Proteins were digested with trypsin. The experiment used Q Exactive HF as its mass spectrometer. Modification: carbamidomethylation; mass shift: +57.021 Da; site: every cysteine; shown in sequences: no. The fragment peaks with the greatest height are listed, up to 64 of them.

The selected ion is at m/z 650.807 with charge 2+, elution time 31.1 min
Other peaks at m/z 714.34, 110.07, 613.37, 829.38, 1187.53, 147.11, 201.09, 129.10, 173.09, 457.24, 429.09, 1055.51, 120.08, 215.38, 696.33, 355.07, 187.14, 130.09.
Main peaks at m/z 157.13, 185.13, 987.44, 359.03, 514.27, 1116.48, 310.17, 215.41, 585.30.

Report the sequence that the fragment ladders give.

For the precursor at m/z 650.807 in charge state 2+, the neutral mass is 1299.599 Da.

Take water plus a proton (19.018) as the start and read the y series from the C-terminus:
y1 147.11: +128.09 = K
y2 310.17: +163.06 = Y
y3 457.24: +147.07 = F
y4 514.27: +57.03 = G
y5 585.30: +71.03 = A
y6 714.34: +129.04 = E
y7 829.38: +115.04 = D
y9 987.44: +158.06 = a gap (could be A + S, or G + T, in either order)
y10 1116.48: +129.04 = E
y11 1187.53: +71.05 = A
Between the last y ion and the whole peptide (MH+): 113.08 = L/I

Together the steps give LAE[gap 158.06]DEAGFYK, with each open stretch written as its mass. Any L could be I.

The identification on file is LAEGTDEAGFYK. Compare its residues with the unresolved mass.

GT accounts for the 158.06 gap (calc. 158.069).
Calculated mass 1299.598 Da; observed 1299.599 Da.

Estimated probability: 99%
Interpreted peaks: 120.08 Imm-F; 129.10 y1-H2O; 130.09 y1-NH3; 147.11 y1; 157.13 a2; 173.09 internal AE-CO; 185.13 b2; 201.09 internal AE; 310.17 y2; 457.24 y3; 514.27 y4; 585.30 y5; 696.33 y6-H2O; 714.34 y6; 829.38 y7; 987.44 y9; 1116.48 y10; 1187.53 y11